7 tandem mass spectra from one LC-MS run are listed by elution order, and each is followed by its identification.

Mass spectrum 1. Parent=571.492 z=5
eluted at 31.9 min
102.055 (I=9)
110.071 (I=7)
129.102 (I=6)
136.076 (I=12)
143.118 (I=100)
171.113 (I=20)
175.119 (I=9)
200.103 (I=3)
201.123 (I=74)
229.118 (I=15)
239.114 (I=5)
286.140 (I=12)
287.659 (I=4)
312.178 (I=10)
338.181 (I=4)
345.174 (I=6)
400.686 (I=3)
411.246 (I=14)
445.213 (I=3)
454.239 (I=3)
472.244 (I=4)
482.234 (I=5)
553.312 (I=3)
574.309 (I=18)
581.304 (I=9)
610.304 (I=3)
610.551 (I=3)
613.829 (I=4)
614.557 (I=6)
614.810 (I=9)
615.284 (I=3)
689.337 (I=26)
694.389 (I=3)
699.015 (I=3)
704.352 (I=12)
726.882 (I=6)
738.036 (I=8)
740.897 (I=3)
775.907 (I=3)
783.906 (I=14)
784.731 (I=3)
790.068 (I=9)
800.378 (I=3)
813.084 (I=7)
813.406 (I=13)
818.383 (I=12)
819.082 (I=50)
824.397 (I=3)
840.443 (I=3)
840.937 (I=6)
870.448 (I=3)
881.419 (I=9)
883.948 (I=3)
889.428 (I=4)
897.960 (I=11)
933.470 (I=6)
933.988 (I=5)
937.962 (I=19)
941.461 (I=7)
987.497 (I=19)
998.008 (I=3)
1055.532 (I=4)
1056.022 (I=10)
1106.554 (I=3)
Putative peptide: GIDISGVTHVINYRVPENAEDYVHR
Probability: 99%
Assigned peaks: 102.055: imm. E; 110.071: imm. H; 136.076: imm. Y; 143.118: a2; 171.113: b2; 175.119: y1; 201.123: int IS; 229.118: int ID; 239.114: int TH; 286.140: b3; 287.659: y4^2+; 312.178: y2; 338.181: int VTH; 345.174: y5^2+; 400.686: y6-H2O^2+; 411.246: y3; 445.213: y7^2+; 574.309: y4; 615.284: y10^2+; 689.337: y5; 704.352: y17^3+; 738.036: y18^3+; 790.068: y20^3+; 800.378: y6-H2O; 818.383: y6; 819.082: y21^3+; 824.397: y13^2+; 881.419: y14^2+; 889.428: y7; 937.962: y15^2+; 987.497: y16^2+; 1056.022: y17^2+; 1106.554: y18^2+

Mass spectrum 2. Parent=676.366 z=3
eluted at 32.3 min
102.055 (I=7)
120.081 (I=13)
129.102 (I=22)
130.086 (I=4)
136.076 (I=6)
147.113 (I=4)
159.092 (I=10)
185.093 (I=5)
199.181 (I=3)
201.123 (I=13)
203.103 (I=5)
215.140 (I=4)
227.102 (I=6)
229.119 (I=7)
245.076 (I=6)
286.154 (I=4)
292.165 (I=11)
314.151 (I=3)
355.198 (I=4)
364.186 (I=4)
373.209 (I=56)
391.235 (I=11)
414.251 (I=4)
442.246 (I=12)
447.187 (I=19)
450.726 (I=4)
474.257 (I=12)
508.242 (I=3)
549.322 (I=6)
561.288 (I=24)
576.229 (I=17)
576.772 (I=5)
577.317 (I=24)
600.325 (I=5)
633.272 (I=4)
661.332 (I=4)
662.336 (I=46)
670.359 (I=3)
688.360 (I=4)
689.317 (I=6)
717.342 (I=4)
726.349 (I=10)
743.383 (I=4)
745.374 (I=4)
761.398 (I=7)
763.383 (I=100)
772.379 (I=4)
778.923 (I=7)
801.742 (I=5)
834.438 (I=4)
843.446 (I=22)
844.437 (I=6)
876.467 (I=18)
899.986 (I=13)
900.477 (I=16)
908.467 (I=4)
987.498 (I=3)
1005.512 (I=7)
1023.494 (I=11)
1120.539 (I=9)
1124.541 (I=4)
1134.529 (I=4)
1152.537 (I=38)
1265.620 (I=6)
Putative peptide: DLIESIRKATPDELEAAR
Probability: 90%
Assigned peaks: 102.055: imm. E; 201.123: a2; 229.119: b2; 450.726: y8^2+; 600.325: y16^3+; 670.359: b12^2+; 688.360: y6; 778.923: y14^2+; 834.438: y15-H2O^2+; 843.446: y15^2+; 899.986: y16^2+
Likely co-fragmented peptide: YKVWPSFDEITTSTPEK [z=3] - 147.113: y1; 292.165: b2; 373.209: y3; 391.235: b3; 474.257: y4; 561.288: y5; 577.317: b4; 662.336: y6; 761.398: b6; 763.383: y7; 876.467: y8; 908.467: b7; 1005.512: y9; 1023.494: b8; 1120.539: y10; 1152.537: b9; 1265.620: b10

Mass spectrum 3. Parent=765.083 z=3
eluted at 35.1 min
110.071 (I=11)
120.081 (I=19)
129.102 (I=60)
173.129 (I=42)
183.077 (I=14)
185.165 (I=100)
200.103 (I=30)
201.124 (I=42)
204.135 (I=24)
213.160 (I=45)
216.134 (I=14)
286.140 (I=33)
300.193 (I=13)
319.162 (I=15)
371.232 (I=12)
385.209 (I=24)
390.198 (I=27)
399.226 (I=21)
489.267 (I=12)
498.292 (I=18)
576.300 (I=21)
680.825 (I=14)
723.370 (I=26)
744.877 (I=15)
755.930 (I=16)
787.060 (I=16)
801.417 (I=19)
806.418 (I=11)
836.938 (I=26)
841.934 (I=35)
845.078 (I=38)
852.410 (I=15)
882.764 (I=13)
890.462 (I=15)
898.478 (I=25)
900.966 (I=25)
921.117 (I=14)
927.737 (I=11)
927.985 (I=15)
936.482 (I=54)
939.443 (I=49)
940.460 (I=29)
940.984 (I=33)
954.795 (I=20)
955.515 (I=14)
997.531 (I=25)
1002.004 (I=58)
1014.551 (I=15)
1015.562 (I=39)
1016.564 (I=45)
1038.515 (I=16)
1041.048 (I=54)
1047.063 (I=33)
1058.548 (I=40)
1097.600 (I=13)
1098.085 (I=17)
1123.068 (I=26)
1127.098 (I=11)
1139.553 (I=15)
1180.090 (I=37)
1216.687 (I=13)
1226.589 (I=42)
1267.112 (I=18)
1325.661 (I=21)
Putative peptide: VLGDLIAASKVSTVSEFSVADGK
Probability: 99%
Assigned peaks: 120.081: imm. F; 129.102: y1-H2O; 185.165: a2; 204.135: y2; 213.160: b2; 286.140: int LGD; 319.162: y3; 385.209: b4; 390.198: y4; 399.226: int LGDL; 489.267: y5; 498.292: b5; 576.300: y6; 723.370: y7; 806.418: y16^2+; 841.934: y17^2+; 852.410: y8; 898.478: y18^2+; 939.443: y9; 1038.515: y10; 1041.048: y21^2+; 1139.553: y11; 1226.589: y12; 1325.661: y13

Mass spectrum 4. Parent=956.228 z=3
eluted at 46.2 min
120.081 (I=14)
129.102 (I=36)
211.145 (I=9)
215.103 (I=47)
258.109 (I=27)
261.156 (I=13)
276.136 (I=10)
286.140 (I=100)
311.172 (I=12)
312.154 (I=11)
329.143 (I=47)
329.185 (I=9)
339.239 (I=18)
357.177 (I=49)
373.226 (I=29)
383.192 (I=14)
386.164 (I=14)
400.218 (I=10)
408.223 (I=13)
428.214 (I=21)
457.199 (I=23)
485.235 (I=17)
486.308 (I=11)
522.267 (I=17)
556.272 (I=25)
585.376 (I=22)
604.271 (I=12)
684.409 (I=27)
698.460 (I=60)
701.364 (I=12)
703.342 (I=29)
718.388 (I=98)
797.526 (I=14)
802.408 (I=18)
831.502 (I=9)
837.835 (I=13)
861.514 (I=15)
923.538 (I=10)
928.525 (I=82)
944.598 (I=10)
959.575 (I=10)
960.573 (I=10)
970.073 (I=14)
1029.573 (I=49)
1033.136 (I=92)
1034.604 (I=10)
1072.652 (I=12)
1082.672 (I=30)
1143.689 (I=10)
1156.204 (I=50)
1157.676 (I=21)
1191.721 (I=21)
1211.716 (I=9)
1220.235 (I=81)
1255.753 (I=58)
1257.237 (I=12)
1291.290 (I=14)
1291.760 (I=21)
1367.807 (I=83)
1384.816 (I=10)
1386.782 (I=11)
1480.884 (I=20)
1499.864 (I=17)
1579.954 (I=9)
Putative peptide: VDAAAGAFVPFKLVLPLKTPIPVNFNK
Probability: 99%
Assigned peaks: 120.081: imm. F; 129.102: y1-H2O; 211.145: int LP; 215.103: b2; 258.109: int DAA; 261.156: y2; 276.136: int GAF; 286.140: b3; 311.172: y5^2+; 329.143: int DAAA; 329.185: a4; 339.239: int PLK; 357.177: b4; 373.226: int PFK; 400.218: a5; 408.223: y3; 428.214: b5; 485.235: b6; 486.308: int PFKL; 522.267: y4; 556.272: b7; 585.376: int PFKLV; 684.409: y12^2+; 698.460: int PFKLVL; 701.364: y6-NH3; 703.342: b8; 718.388: y6; 802.408: b9; 928.525: y8; 970.073: b19^2+; 1029.573: y9; 1033.136: y18^2+; 1082.672: y19^2+; 1156.204: y20^2+; 1157.676: y10; 1191.721: y21^2+; 1211.716: y22-NH3^2+; 1220.235: y22^2+; 1255.753: y23^2+; 1367.807: y12; 1386.782: b14; 1480.884: y13; 1499.864: b15; 1579.954: y14

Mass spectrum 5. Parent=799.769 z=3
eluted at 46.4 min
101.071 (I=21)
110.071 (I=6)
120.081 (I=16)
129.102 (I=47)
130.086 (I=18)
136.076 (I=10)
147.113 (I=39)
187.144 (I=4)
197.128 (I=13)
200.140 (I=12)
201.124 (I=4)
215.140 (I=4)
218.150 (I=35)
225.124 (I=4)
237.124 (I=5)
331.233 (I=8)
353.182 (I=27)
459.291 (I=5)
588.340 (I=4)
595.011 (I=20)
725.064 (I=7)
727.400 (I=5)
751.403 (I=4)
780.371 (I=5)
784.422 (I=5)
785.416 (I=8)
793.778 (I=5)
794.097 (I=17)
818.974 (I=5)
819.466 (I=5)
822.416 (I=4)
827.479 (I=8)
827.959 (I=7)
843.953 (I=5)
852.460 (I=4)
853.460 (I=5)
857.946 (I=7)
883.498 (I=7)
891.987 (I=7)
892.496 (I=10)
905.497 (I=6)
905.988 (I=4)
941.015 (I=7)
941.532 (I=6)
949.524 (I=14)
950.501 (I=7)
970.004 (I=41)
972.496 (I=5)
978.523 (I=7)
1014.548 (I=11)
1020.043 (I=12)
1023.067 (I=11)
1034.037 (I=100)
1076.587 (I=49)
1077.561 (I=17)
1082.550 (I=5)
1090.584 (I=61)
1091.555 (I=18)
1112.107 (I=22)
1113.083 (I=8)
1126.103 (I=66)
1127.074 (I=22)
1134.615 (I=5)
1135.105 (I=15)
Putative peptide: [Gln->pyro-Glu]-QIQFDETARQALLRGVEQIAK
Probability: 90%
Assigned peaks: 101.071: imm. Q; 120.081: imm. F; 129.102: y1-H2O; 130.086: y1-NH3; 147.113: y1; 197.128: a2; 200.140: y2-H2O; 201.124: y2-NH3; 218.150: y2; 225.124: b2; 331.233: y3; 353.182: b3; 459.291: y4; 588.340: y5; 725.064: y19^3+; 727.400: y7-NH3; 793.778: p-H2O^3+; 794.097: p-NH3^3+; 818.974: y15-NH3^2+; 827.479: y15^2+; 883.498: y8-NH3; 905.497: b16^2+; 941.015: y17-NH3^2+; 949.524: y17^2+; 970.004: b17^2+; 1014.548: y18-NH3^2+; 1023.067: y18^2+; 1034.037: b18^2+; 1090.584: b19^2+; 1126.103: b20^2+; 1134.615: y20-H2O^2+; 1135.105: y20-NH3^2+

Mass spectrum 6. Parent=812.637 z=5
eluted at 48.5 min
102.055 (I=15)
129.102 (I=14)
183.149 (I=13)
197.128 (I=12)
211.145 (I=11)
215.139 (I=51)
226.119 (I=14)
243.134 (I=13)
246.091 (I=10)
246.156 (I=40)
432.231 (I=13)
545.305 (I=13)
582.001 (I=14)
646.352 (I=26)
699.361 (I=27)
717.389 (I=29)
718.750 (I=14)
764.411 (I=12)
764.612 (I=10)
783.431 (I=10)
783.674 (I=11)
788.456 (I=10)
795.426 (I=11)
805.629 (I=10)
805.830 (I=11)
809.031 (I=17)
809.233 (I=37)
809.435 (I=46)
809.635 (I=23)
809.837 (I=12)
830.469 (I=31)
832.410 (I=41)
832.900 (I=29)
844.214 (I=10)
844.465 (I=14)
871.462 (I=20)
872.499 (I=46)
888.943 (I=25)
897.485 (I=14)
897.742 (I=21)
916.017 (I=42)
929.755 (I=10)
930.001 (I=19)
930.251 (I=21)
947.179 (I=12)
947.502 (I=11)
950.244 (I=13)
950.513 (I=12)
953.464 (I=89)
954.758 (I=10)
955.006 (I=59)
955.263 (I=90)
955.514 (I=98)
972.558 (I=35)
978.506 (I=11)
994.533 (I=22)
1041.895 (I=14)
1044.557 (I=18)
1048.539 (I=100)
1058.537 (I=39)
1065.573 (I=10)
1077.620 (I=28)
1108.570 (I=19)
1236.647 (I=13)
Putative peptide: MNWFKTDDIRIQDIEPLISPAILIKDYPATTEIAK
Probability: 90%
Assigned peaks: 102.055: imm. E; 129.102: y1-H2O; 246.091: b2; 582.001: y16^3+; 718.750: y20^3+; 788.456: y14^2+; 809.031: p-H2O^5+; 809.233: p-NH3^5+; 809.435: p-NH3^5+ 13C; 809.635: p-NH3^5+ 13C2; 809.837: p-NH3^5+ 13C3; 830.469: y8; 832.410: b13^2+; 872.499: y16^2+; 888.943: b14^2+; 916.017: y17^2+; 953.464: b15^2+; 972.558: y18^2+; 1058.537: b17^2+; 1077.620: y20^2+; 1108.570: y10; 1236.647: y11

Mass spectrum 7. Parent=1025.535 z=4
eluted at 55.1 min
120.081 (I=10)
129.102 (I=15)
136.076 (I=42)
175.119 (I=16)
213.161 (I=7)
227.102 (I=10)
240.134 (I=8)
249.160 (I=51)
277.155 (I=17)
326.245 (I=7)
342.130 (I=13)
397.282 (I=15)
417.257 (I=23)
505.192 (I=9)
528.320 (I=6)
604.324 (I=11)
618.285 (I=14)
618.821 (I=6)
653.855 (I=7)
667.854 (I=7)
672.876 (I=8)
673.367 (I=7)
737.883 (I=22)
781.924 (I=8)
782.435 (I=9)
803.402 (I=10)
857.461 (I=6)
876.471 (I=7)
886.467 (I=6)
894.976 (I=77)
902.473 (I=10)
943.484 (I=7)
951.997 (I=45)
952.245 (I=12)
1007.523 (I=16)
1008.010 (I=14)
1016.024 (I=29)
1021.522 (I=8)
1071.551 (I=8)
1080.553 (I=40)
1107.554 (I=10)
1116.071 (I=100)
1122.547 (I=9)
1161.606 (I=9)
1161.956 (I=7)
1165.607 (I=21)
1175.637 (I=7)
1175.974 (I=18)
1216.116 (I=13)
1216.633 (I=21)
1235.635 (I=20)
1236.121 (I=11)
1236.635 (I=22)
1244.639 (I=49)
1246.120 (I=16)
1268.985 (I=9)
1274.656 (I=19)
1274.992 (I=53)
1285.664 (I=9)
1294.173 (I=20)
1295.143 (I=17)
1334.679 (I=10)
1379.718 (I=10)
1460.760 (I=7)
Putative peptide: YLPEDYLGKVYGIVGTVAEQDPEFAPFARDILDNKR
Probability: 90%
Assigned peaks: 120.081: imm. F; 136.076: imm. Y; 175.119: y1; 249.160: a2; 277.155: b2; 342.130: int PED; 417.257: y3; 505.192: int PEDY; 618.285: b5; 672.876: y11^2+; 781.924: y13^2+; 886.467: y15-NH3^2+; 894.976: y15^2+; 943.484: y16-H2O^2+; 1007.523: y27^3+; 1008.010: y17-NH3^2+; 1107.554: y19-H2O^2+; 1216.633: y21^2+; 1236.121: y22-H2O^2+; 1274.992: y34^3+; 1285.664: y23-H2O^2+; 1379.718: y25^2+

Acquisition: Sample source (organism): Akkermansia muciniphila ATCC BAA-835. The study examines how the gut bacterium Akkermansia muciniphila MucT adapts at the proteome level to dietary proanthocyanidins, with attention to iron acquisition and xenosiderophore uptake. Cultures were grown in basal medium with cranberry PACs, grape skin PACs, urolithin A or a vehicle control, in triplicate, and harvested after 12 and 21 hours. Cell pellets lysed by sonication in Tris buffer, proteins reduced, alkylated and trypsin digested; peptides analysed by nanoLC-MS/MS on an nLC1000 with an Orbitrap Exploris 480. Sample details: strain: MucT (ATCC BAA-835); material: cells; medium: basal medium; treatment: vehicle control; time: 12 h. Protease: trypsin. Acquired on Orbitrap Exploris 480 with HCD.